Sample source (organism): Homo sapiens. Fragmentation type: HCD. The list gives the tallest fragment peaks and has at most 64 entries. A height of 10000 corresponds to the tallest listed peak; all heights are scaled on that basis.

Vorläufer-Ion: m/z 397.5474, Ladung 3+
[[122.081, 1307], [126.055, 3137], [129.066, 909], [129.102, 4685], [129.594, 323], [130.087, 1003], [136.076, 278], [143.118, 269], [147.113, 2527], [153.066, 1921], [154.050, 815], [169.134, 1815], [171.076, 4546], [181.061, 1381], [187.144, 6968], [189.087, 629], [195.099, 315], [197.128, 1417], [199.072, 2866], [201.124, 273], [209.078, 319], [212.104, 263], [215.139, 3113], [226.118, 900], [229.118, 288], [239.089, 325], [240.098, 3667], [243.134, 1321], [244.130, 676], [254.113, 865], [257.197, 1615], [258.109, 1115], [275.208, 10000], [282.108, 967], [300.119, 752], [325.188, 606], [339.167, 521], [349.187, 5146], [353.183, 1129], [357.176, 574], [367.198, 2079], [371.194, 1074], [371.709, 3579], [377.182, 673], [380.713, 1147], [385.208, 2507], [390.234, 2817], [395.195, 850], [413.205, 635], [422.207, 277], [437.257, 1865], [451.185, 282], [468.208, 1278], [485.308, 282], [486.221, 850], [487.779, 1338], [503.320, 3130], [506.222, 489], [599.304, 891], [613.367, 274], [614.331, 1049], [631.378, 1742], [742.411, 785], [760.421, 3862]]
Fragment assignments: 147.113 is y1 | 275.208 is y2 | 390.234 is y3 | 503.320 is y4 | 631.378 is y5 | 760.421 is y6 | 380.713 is y6(2+) | 437.257 is y7(2+) | 487.779 is y8(2+) | 129.102 is y1-18 | 130.087 is y1-17 | 257.197 is y2-18 | 129.594 is y2-17(2+) | 485.308 is y4-18 | 613.367 is y5-18 | 742.411 is y6-18 | 371.709 is y6-18(2+) | 199.072 is b2-18 | 300.119 is b3-18 | 413.205 is b4-18 | 189.087 is a2 | 353.183 is internal IEQ-18 | 357.176 is internal QID | 371.194 is internal IEQ | 486.221 is internal EQID
Best match: ESTIEQIDKK (prob. 0.99)
PTMs: none | Elemental formula: C50H87N13O20 | Calculated monoisotopic mass: 1189.6190 Da | Precursor mass error: +1.1 ppm | Intensity explained: 47% | Backbone bonds with an ion: 8 of 9 | Organism: Homo sapiens